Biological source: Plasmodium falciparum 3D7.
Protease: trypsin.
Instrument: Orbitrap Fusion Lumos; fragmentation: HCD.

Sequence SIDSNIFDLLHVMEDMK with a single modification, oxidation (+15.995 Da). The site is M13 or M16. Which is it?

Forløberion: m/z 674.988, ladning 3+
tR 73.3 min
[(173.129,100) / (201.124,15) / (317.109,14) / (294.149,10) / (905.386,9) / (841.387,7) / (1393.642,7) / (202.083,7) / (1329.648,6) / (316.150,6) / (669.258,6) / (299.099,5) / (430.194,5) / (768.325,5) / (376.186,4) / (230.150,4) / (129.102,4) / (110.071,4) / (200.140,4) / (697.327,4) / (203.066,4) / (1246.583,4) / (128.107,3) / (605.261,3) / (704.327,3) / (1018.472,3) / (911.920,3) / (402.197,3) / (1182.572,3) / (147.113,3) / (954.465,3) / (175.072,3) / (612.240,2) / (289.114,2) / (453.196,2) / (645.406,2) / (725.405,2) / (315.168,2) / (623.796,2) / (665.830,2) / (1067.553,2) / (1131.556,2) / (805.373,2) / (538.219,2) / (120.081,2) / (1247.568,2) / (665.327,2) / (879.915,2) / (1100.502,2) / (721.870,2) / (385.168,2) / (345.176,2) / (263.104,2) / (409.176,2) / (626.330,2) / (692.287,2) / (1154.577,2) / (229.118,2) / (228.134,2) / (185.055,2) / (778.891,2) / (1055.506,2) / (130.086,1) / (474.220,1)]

Result: site M16, SIDSNIFDLLHVMEDM(ox)K. Agreement with y2 at 294.149, y3 at 409.176 and y4 at 538.219 is found for M16 but not for M13.

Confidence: 99%
Matched peaks: 147.113 y1, 294.149 y2, 409.176 y3, 538.219 y4, 669.258 y5, 768.325 y6, 905.386 y7, 453.196 y7++, 1018.472 y8, 1131.556 y9, 1246.583 y10, 623.796 y10++, 1393.642 y11, 697.327 y11++, 911.920 y15++, 201.124 b2, 316.150 b3, 129.102 y1-H2O, 130.086 y1-NH3, 230.150 y2-CH4SO, 345.176 y3-CH4SO, 474.220 y4-CH4SO, 605.261 y5-CH4SO, 704.327 y6-CH4SO, 841.387 y7-CH4SO, 954.465 y8-CH4SO, 1067.553 y9-CH4SO, 1329.648 y11-CH4SO, 665.327 y11-CH4SO++, 385.168 b4-H2O, 173.129 a2, 175.072 internal DS-CO, 185.055 internal DS-H2O, 200.140 internal NI-CO, 202.083 internal SN, 203.066 internal DS, 228.134 internal NI, 229.118 internal ID, 263.104 internal FD, 299.099 internal DSN-H2O, 315.168 internal SNI, 317.109 internal DSN, 376.186 internal IFD, 430.194 internal IDSN, 110.071 imm(H), 120.081 imm(F), 665.830 y11-CH4SO++ 13C